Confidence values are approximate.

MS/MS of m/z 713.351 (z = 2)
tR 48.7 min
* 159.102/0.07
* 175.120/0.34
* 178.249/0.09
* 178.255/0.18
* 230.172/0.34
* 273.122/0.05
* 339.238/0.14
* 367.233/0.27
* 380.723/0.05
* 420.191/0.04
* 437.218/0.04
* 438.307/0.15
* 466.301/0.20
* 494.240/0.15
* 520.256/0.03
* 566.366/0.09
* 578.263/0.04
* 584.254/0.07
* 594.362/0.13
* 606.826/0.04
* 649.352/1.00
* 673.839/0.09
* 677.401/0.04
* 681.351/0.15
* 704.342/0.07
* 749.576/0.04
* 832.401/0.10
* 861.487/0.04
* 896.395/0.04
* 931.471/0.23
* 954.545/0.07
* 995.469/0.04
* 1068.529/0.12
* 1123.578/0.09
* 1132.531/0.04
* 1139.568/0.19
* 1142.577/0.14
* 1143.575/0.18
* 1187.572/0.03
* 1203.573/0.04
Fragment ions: 175.12: y1 | 437.22: y3 | 584.25: y4 | 367.23: b1 | 466.30: b2 | 594.36: b3 | 273.12: y2-NH3 | 420.19: y3-NH3 | 520.26: y4-CH4SO | 896.40: y7-CH4SO | 995.47: y8-CH4SO | 677.40: b4-CH4SO | 339.24: a1 | 438.31: a2 | 566.37: a3 | 681.35: precursor-CH4SO^2 | 704.34: precursor-H2O^2 | 230.17: cleaved tag
Sequences that fit:
  (+229.16)-HVQM(+15.99)TM(+15.99)FDR, very strong
Mods: a TMT 6/10/11-plex tag on the N-terminus, oxidation on M4 and oxidation on M6
Molecular formula: C57[13C]4H97N16[15N]O18S2
Intensity explained: 42%
Bond coverage: 6 of 8
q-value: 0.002
Stretches of unproven order: M4-T5, F7-D8

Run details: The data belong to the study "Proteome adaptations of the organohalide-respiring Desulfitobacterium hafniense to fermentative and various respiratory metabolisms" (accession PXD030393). Sample origin: Desulfitobacterium hafniense DCB-2. The sample: strain: DCB-2; material: cells; extract: OFF-Gel peptide fraction; fraction: 09. The protease here was trypsin. Data were collected with HCD fragmentation on Orbitrap Fusion Lumos.